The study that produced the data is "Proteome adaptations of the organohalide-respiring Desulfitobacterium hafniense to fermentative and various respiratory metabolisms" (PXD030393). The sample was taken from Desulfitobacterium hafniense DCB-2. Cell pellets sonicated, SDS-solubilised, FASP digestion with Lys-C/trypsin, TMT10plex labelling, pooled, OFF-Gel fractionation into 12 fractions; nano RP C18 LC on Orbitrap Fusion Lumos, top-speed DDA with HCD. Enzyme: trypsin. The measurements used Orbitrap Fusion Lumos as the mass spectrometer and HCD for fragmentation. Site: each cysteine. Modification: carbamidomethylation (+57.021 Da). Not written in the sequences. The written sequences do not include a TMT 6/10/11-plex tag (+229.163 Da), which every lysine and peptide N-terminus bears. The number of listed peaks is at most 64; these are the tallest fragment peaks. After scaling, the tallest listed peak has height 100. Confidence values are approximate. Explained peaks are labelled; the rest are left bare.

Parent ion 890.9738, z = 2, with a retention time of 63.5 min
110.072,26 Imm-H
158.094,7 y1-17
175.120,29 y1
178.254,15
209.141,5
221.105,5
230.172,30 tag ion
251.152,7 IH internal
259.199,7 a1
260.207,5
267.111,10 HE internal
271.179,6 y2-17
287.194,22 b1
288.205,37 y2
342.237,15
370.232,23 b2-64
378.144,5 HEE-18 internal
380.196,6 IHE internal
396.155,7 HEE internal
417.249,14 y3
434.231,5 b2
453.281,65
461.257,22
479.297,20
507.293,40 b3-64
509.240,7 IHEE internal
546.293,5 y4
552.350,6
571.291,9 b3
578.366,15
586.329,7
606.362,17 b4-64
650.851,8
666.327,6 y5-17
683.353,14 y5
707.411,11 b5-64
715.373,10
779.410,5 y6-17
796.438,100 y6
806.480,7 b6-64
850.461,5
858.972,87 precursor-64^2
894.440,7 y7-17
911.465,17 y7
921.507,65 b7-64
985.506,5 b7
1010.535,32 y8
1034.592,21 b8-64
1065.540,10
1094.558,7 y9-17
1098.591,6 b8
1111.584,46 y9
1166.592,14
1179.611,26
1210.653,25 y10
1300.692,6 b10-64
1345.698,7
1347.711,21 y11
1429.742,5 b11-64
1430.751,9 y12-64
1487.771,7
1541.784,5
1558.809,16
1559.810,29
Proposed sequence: GM[Oxidation]HVTVDIHEEIR (99%)
Calculated mass: 1779.9141 Da; Mass error: +10.7 ppm; Bonds covered: 12 of 12; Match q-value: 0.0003; Species: Desulfitobacterium hafniense; Neutral mass: 1779.933 Da; Order not shown by the fragments: none